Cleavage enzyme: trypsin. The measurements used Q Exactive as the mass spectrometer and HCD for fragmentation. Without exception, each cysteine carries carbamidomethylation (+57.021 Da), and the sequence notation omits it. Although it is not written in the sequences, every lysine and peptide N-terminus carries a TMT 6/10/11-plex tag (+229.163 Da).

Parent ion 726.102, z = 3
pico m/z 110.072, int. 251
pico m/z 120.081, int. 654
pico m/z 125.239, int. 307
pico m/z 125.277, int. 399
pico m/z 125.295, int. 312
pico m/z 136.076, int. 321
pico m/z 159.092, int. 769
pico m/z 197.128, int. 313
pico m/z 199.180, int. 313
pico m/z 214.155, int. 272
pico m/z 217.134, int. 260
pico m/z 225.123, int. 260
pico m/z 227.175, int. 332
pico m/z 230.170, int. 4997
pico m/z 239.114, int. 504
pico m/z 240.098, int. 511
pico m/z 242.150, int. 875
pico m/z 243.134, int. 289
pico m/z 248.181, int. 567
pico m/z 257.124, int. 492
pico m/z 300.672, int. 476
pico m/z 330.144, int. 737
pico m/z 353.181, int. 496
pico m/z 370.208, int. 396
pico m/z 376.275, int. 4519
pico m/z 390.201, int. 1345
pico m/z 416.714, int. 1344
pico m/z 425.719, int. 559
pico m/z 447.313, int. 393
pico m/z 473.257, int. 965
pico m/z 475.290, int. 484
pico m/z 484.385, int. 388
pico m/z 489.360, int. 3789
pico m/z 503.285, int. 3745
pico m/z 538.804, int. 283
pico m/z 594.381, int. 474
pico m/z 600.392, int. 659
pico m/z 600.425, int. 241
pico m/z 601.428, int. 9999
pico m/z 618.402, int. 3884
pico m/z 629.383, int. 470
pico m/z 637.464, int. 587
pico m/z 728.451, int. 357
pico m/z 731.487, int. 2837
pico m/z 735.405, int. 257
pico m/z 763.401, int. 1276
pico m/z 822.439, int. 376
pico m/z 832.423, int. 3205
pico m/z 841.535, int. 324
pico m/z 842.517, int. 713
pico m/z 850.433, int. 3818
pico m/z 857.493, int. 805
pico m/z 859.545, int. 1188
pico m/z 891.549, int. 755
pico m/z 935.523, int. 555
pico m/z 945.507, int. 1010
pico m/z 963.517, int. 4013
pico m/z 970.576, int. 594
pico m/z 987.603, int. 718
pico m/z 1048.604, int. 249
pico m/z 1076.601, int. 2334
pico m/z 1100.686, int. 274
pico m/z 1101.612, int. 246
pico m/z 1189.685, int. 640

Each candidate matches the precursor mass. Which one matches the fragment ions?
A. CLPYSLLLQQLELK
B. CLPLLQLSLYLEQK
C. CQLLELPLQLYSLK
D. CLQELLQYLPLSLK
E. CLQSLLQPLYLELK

Candidate A. Matching the b and y ions to the spectrum gives 14 for A, 3 for B, 3 for C, 4 for D and 6 for E.

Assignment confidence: 99%
Annotation:
m/z 230.170: tag ion
m/z 376.275: y1
m/z 963.517: b6
m/z 618.402: y3
m/z 850.433: b5
m/z 489.360: y2
m/z 503.285: b2
m/z 832.423: b5-18
m/z 731.487: y4
m/z 1076.601: b7
m/z 390.201: b1
m/z 763.401: b4
m/z 859.545: y5
m/z 945.507: b6-18
m/z 242.150: int(LQ)
m/z 987.603: y6
m/z 842.517: y5-17
m/z 600.392: y3-18
m/z 1189.685: b8
m/z 970.576: y6-17
m/z 935.523: a6
m/z 257.124: int(QQ)
m/z 475.290: a2
m/z 370.208: int(LQQ)
m/z 822.439: a5
m/z 227.175: int(LL)
m/z 841.535: y5-18
m/z 136.076: imm(Y)
m/z 199.180: int(LL-28)
m/z 243.134: int(LE)
m/z 1100.686: y7
m/z 214.155: int(LQ-28)
m/z 225.123: int(LE-18)
m/z 735.405: a4
m/z 1048.604: a7